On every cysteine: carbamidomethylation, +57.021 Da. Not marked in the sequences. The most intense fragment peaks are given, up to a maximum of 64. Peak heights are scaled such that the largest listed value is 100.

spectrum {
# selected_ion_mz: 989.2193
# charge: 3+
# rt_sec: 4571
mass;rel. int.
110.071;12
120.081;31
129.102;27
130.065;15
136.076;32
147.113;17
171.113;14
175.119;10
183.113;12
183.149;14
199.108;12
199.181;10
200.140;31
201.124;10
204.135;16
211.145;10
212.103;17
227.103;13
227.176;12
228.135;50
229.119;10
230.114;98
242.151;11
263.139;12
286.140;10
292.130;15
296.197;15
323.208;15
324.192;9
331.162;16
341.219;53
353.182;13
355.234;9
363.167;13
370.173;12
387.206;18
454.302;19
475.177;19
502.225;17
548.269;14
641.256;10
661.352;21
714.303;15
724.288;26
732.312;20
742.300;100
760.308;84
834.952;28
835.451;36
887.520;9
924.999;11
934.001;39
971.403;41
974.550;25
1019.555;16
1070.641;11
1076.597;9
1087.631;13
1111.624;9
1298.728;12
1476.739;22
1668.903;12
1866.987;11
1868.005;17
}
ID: QVLIYQALGLPTPEFAHISLILNTEGK (0.90)
Modifications: none
Mass error: +1.2 ppm
Explained intensity: 43%
Cleavages seen: 12 of 26
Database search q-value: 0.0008
Observed mass: 2964.636 Da
Residues whose order the peaks leave open: Q1-V2, Y5-L10, P11-T12, P13-H17, N23-E25
Explained peaks:
mz,ion
110.071,imm. H
120.081,imm. F
129.102,y(1)-18
136.076,imm. Y
147.113,y(1)
200.140,a(2)
204.135,y(2)
228.135,b(2)
242.151,int(ALG)
323.208,b(3)-18
324.192,b(3)-17
341.219,b(3)
355.234,int(ALGL)
363.167,int(YQA)
454.302,b(4)
548.269,y(5)
661.352,y(6)
834.952,y(15)^2
835.451,y(15)^2 isotope
887.520,y(8)
924.999,y(17)-18^2
934.001,y(17)^2
974.550,y(9)
1087.631,y(10)
1668.903,y(15)
1866.987,y(17)
1868.005,y(17) isotope

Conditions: The enzyme used for digestion was trypsin. Fragmentation: HCD; instrument: Orbitrap Exploris 480.